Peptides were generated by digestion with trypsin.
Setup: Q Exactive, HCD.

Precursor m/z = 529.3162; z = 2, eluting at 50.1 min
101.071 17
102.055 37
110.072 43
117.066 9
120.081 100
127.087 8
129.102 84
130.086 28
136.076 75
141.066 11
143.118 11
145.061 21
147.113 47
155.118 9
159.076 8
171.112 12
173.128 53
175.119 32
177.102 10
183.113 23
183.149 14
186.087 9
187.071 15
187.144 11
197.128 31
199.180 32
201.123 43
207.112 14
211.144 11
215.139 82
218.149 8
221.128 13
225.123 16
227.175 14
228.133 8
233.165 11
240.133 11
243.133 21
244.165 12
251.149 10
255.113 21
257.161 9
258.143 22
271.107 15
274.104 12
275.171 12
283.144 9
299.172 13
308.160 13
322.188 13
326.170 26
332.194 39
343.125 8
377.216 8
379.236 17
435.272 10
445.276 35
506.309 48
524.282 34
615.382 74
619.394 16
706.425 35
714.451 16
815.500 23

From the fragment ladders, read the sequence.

The precursor, m/z 529.3162 with charge state 2+, has neutral mass 1056.618 Da.

y ladder, starting at 19.018 for water plus a proton, read from the C-terminus:
y1 147.113: +128.095 = K
y2 275.171: +128.058 = Q
y3 332.194: +57.023 = G
y4 445.276: +113.082 = L/I
y6 615.382: +170.106 = a gap, perhaps A + V, or G + L/I
y7 714.451: +99.069 = V
y8 815.500: +101.049 = T
Difference between MH+ and the last y ion: 242.13 = a gap, perhaps E + L/I, or K + N

Result: <242.13>TV<170.106>LGQK, incomplete where a mass is shown. Each L may be isoleucine.

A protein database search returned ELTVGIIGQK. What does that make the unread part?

EL weighs 242.127, for the gap of 242.13.
GI weighs 170.106, for the gap of 170.106.
Whole peptide: calculated 1056.618 Da, measured 1056.618.

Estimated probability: 99%
Explained peaks:
y1-18: 129.102
a2: 215.139
y6: 615.382
y1: 147.113
y3: 332.194
a1: 102.055
y4: 445.276
y1-17: 130.086
b3-18: 326.170
y8: 815.500
y2-17: 258.143
b2: 243.133
Imm-Q: 101.071
y7: 714.451
b2-18: 225.123
IGQ internal: 299.172
y2: 275.171
y2-18: 257.161